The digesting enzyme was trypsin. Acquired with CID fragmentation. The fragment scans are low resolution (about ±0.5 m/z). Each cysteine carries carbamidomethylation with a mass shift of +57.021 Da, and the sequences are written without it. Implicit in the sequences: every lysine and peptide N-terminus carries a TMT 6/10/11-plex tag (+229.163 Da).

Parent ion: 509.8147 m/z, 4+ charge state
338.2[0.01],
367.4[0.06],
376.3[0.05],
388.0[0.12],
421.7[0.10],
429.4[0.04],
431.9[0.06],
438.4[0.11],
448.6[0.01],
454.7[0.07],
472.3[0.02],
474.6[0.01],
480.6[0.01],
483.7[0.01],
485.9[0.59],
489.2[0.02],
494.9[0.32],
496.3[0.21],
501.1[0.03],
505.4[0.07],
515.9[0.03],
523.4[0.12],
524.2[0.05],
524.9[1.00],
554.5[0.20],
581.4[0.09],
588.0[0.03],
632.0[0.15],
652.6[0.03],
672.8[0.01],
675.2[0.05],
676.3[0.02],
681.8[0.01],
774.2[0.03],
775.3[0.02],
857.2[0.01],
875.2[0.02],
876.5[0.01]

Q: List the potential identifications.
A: QFGIVTIGEEKK, probability 0.99

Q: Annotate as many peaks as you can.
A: 376.3 is y1, 367.4 is y2^2+, 431.9 is y3^2+, 496.3 is y4^2+, 524.9 is y5^2+, 581.4 is y6^2+, 632.0 is y7^2+, 421.7 is y7^3+, 454.7 is y8^3+, 675.2 is b4, 774.2 is b5, 438.4 is b6^2+, 494.9 is b7^2+, 523.4 is b8^2+, 588.0 is b9^2+, 652.6 is b10^2+, 429.4 is b6-H2O^2+, 485.9 is b7-H2O^2+, 388.0 is y6^3+ or b5^2+, 676.3 is b4 isotope, 775.3 is b5 isotope

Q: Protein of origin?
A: Neuronal membrane glycoprotein M6-a (Gpm6a, P35802), residues 179 to 190.

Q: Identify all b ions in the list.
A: b4, b5, b6, b7, b8, b9 and b10.

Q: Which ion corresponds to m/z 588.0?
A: m/z 588.0: b9^2+, the first 9 residues (QFGIVTIGE), charge 2+.

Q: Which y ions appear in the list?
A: y1, y2, y3, y4, y5, y6, y7 and y8.